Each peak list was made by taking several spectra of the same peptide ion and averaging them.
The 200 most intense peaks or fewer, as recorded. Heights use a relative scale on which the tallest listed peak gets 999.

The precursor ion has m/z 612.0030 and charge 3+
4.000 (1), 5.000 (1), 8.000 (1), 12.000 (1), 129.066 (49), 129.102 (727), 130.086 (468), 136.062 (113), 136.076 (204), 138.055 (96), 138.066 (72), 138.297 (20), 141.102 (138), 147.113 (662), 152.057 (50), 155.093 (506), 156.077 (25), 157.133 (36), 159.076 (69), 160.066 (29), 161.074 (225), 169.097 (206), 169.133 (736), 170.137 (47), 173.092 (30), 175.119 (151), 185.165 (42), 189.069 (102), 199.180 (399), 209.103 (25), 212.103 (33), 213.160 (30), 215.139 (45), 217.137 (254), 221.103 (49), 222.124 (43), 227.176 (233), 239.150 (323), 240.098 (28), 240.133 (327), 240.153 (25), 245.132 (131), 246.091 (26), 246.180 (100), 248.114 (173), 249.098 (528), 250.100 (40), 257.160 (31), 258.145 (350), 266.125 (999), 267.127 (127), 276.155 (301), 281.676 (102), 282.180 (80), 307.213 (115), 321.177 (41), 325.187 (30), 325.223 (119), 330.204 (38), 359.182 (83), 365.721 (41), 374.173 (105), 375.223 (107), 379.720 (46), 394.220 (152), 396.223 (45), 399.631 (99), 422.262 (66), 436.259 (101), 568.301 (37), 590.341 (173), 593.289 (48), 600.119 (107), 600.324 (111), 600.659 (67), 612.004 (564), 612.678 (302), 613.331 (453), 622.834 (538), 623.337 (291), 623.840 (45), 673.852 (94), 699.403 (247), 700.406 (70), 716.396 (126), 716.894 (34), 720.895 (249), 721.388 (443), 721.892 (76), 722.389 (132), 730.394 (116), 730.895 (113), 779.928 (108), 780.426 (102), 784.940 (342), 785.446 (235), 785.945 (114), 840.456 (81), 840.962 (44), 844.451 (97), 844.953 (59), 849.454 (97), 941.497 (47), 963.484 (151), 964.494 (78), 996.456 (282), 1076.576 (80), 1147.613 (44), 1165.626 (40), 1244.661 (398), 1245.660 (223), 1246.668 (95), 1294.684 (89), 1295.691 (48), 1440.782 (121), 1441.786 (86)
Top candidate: HQKPVPALNQPGGIVEK with a sodium ion in place of a proton (+21.982 Da); the site is not settled
Assignment confidence: 98%
Runners-up: none in contention
Protein match: Large ribosomal subunit protein uL24 (rplX, P60624) | Residues: 45-61 | Organism: Escherichia coli
Assignments: 129.102 (y1-H2O); 130.086 (y1-NH3); 141.102 (internal PA-CO); 147.113 (y1); 169.097 (internal PA); 185.165 (internal IV-CO); 212.103 (internal PGG); 213.160 (internal IV); 248.114 (b2-H2O); 249.098 (b2-NH3); 250.100 (b2-NH3+i); 257.160 (internal QK); 266.125 (b2); 267.127 (b2+i); 282.180 (internal PAL); 325.187 (internal PGGI); 325.223 (internal KPV); 379.720 (b7²⁺); 394.220 (b3); 396.223 (internal PALN); 436.259 (b8²⁺); 590.341 (b5); 612.004 (prec³⁺); 622.834 (y12²⁺); 623.337 (y12²⁺+i); 623.840 (y12²⁺+2i); 720.895 (y14²⁺); 721.388 (y7); 722.389 (y7+i); 784.940 (y15²⁺); 785.446 (y15²⁺+i); 785.945 (y15²⁺+2i); 840.456 (y16-NH3²⁺); 840.962 (y16-NH3²⁺+i); 844.451 (b16²⁺); 844.953 (b16²⁺+i); 963.484 (y9); 964.494 (y9+i); 1076.576 (y10); 1147.613 (y11); 1244.661 (y12); 1245.660 (y12+i); 1246.668 (y12+2i); 1440.782 (y14); 1441.786 (y14+i)

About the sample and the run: The sample comes from Escherichia coli. Fragmentation = HCD.